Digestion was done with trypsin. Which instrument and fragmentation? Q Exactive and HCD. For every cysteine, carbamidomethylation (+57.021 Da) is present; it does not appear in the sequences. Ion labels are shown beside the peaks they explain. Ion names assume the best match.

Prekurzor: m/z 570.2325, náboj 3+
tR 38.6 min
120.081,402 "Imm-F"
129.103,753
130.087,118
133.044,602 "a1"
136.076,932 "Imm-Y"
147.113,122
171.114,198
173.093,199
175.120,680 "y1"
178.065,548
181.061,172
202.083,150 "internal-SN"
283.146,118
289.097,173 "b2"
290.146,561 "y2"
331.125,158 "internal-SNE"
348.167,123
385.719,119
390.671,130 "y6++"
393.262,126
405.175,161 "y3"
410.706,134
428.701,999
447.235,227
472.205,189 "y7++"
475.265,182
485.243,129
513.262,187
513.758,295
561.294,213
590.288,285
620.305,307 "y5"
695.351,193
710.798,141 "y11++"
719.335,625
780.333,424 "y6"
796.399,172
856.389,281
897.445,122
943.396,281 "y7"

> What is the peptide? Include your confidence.
CQSNEFYCSKDDR, 99%

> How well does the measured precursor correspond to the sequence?
That is an error of +8.2 ppm, since the calculated m/z is 570.2278.

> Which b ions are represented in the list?
b2.

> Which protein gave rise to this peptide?
MAM and LDL-receptor class A domain-containing protein (NEMVEDRAFT_v1g239043, A7RL31), residues 3632 to 3644.

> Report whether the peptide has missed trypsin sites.
Missed cleavages: 1; C-terminal to K10.